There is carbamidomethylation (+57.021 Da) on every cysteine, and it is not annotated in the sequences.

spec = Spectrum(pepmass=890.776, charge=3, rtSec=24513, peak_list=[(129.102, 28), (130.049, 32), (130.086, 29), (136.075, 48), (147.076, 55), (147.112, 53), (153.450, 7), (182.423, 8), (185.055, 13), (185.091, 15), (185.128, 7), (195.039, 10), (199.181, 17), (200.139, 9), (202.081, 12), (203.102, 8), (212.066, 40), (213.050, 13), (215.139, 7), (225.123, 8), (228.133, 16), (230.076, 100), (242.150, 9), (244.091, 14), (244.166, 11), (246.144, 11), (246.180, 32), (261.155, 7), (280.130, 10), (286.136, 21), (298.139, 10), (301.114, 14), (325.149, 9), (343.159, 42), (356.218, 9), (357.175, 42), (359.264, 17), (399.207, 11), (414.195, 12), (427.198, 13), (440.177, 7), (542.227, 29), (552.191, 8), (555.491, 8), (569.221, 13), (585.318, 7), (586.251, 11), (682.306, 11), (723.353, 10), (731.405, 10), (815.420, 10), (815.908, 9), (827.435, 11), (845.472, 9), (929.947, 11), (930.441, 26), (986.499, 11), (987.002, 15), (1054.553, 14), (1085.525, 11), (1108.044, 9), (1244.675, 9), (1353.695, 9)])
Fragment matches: 147.112 -> y1, 246.180 -> y2, 359.264 -> y3, 1085.525 -> y9, 723.353 -> y12++, 815.420 -> y14++, 929.947 -> y16++, 986.499 -> y17++, 230.076 -> b2, 343.159 -> b3, 586.251 -> b5, 129.102 -> y1-H2O, 130.086 -> y1-NH3, 212.066 -> b2-H2O, 213.050 -> b2-NH3, 325.149 -> b3-H2O, 440.177 -> b4-NH3, 569.221 -> b5-NH3, 682.306 -> b6-NH3, 202.081 -> a2, 185.128 -> internal-AL, 200.139 -> internal-NL-CO, 228.133 -> internal-NL, 244.091 -> internal-NE, 301.114 -> internal-NDA, 356.218 -> internal-ELI, 357.175 -> internal-LNE, 414.195 -> internal-INDA, 987.002 -> y17++ isotope
Assignment: DNLNELINDALFNVDHDEMVIVK
Confidence: very strong
Modified residues: none; Formula: C116H184N30O40S; Calculated mass: 2669.3007 Da; Explained intensity: 56%; Cleavages seen: 11 of 22; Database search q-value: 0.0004; Source protein: GTP cyclohydrolase 1 (TRIADDRAFT_19344, B3RJS9); Measured neutral mass: 2669.306 Da

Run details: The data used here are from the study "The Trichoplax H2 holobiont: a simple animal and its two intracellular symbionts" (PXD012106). The biological material was derived from Trichoplax sp. H2. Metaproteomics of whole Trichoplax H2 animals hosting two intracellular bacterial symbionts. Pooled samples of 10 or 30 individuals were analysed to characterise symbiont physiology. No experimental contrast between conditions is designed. Sample details: material: whole animals. The sample was digested using trypsin. Instrument = Q Exactive; fragmentation = HCD.